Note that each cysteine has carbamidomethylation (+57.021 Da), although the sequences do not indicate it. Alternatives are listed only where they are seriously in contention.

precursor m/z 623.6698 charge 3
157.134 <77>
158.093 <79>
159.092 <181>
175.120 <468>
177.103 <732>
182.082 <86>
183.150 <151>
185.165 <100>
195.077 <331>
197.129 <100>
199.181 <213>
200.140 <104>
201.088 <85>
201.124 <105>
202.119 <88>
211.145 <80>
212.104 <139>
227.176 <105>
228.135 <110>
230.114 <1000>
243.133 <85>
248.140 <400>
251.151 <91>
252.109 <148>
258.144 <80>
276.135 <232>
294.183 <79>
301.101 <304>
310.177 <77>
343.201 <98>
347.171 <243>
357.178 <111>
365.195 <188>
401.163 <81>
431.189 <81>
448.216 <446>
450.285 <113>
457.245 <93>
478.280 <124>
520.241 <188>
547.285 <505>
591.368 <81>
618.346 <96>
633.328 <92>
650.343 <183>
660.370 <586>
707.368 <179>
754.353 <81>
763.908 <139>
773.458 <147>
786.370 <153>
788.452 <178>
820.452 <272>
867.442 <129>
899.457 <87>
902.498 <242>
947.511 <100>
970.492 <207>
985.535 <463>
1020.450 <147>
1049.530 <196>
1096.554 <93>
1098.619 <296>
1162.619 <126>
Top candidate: TQILNHLM[Oxidation]EILVTGDR 99%
Theoretical neutral mass: 1867.9826 Da
Precursor mass error: +2.7 ppm
Bonds covered: 13 of 15
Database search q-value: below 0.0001
Source protein: Arylphorin subunit alpha (A0A8R2C8Y4)
Location: 359-374
Taxon: Bombyx mori
Matched peaks: b2 at 230.114, y6 at 660.370, y5 at 547.285, y1 at 175.120, y9-CH4SO at 985.535, y4 at 448.216, y10-CH4SO at 1098.619, y3 at 347.171, y8 at 902.498, internal IL-CO at 199.181, y9 at 1049.530, internal LNH at 365.195, y11++ at 650.343, y12++ at 707.368, internal NH at 252.109, y7 at 773.458, b2-H2O at 212.104, y13++ at 763.908, y10 at 1162.619, internal ILNH at 478.280, internal LN at 228.135, internal VT at 201.124, internal IL at 227.176, internal LN-CO at 200.140, b3 at 343.201, y11-CH4SO++ at 618.346, b9 at 1096.554, internal HL at 251.151, a2 at 202.119, internal EI at 243.133, y4-NH3 at 431.189, internal VTG at 258.144, y1-NH3 at 158.093

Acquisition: Organism(s): Bombyx mori. Recorded for this sample: material: whole animal; time: pupa, day 3 post-pupation; stage: pupa. Enzyme: trypsin. Fragment spectra were generated by HCD and measured on Orbitrap Exploris 480.